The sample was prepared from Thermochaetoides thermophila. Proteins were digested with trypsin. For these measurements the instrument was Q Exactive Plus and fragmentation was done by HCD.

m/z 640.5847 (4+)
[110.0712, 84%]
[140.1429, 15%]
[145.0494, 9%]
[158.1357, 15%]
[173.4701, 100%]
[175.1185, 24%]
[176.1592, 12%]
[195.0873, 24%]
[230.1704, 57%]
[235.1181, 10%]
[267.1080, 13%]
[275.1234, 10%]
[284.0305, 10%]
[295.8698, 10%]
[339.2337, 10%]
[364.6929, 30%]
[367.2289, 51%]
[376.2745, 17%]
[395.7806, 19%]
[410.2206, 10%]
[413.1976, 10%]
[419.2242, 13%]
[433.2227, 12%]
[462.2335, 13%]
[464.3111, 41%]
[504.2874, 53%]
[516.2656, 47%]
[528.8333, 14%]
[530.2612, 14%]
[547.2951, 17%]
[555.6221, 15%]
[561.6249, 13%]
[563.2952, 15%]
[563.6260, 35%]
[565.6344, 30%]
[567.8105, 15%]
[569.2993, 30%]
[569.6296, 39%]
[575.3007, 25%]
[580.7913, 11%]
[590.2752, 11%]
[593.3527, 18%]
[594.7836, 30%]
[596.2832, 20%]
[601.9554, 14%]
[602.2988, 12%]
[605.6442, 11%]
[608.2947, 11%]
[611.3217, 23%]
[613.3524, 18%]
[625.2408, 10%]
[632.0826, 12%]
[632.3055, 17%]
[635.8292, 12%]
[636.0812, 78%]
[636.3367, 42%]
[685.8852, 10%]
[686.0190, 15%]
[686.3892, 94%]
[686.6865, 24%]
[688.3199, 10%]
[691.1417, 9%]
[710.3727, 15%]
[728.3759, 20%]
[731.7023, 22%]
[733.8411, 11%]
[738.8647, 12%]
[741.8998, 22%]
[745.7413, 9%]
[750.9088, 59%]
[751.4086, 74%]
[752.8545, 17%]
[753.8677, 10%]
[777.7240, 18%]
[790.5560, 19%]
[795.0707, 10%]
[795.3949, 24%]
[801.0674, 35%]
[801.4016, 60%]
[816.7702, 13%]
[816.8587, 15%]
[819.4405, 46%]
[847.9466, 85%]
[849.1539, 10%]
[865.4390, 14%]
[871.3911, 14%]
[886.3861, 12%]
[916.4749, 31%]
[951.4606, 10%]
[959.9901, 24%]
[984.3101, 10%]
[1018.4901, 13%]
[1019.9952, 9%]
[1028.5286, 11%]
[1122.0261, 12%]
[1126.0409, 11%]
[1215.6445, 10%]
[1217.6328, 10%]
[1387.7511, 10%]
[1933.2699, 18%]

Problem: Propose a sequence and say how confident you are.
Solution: {"[+229.1629]-HHHSHGHEGEEEHGK[+229.1629]K[+229.1629]": "99%"}

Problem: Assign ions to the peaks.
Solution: {"110.07": "Imm-H", "195.09": "int(HG)", "230.17": "tag ion", "267.11": "int(HE)", "275.12": "int(HH)", "339.23": "a(1)", "364.69": "b(4)++", "367.23": "b(1)", "376.27": "y(1)", "395.78": "y(3)++", "433.22": "b(5)++", "464.31": "y(4)++", "504.29": "b(2)", "528.83": "y(5)++", "530.26": "b(7)++", "565.63": "y(11)+++", "593.35": "y(6)++", "594.78": "b(8)++", "611.32": "y(12)+++", "613.35": "a(3)", "636.08": "prec-H2O++++", "636.34": "prec-H2O++++ isotope", "686.02": "y(14)+++", "686.39": "y(8)++", "710.37": "b(4)-H2O", "728.38": "b(4)", "731.70": "y(15)+++", "741.90": "y(9)-H2O++", "750.91": "y(9)++", "751.41": "y(9)++ isotope", "790.56": "y(3)", "816.86": "b(12)++", "819.44": "y(10)++", "847.95": "y(11)++", "865.44": "b(5)", "916.47": "y(12)++", "959.99": "y(13)++", "1028.53": "y(14)++"}